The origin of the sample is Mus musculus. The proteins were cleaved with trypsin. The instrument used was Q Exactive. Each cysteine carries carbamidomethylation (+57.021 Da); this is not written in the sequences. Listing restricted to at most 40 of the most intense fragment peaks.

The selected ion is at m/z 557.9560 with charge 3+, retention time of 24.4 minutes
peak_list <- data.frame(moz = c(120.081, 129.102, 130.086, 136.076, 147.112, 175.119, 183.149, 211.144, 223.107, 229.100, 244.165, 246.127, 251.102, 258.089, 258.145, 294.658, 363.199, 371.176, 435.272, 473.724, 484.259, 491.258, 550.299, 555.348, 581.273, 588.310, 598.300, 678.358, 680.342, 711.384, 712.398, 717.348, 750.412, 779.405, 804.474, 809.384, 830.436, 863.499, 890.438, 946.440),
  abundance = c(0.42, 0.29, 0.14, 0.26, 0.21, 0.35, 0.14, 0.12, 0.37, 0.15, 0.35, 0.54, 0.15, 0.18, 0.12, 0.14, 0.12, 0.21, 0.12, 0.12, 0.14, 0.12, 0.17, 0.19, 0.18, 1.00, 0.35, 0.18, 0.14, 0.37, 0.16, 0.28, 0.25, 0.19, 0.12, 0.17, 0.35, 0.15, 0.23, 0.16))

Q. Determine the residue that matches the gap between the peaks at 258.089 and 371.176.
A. The spacing comes out at 113.087. That corresponds to leucine or isoleucine (L/I), residue mass 113.084.

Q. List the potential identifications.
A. PCLLNIMIEPQSTR
Confidence: 99%
Close rivals: n/a

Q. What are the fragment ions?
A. y1 175.119; y3 363.199; y4 491.258; y5 588.310; y5++ 294.658; y6 717.348; y7 830.436; b2 258.089; b3 371.176; b4 484.259; b5 598.300; b6 711.384; b5-NH3 581.273